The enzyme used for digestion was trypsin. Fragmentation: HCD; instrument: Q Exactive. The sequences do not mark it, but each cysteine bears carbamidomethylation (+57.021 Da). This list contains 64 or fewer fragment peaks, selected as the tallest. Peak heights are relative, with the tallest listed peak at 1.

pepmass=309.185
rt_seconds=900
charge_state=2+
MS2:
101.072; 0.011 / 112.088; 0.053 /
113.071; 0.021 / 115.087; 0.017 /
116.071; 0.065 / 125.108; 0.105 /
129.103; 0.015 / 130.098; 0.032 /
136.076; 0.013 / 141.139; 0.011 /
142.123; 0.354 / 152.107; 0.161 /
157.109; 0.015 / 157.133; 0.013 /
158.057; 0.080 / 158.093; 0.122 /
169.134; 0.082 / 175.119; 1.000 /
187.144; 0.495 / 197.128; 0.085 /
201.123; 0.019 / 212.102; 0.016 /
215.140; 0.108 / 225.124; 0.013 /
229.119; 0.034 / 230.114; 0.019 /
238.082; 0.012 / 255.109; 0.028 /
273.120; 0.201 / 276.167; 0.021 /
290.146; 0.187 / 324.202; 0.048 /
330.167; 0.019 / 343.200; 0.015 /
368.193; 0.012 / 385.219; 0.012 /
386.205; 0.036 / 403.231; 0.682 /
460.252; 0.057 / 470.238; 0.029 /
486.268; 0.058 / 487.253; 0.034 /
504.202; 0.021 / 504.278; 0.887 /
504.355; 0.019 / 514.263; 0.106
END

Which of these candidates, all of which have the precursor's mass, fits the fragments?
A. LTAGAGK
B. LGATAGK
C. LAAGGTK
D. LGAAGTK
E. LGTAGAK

LTAGAGK, labeled A.

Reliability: strong, 85%
Labelled peaks: y5 at 403.23; y6 at 504.28; b2 at 215.14; b4 at 343.20; y1-H2O at 129.10; y5-NH3 at 386.21; y6-H2O at 486.27; y6-NH3 at 487.25; b2-H2O at 197.13; a2 at 187.14; TAG-H2O internal at 212.10; TAG internal at 230.11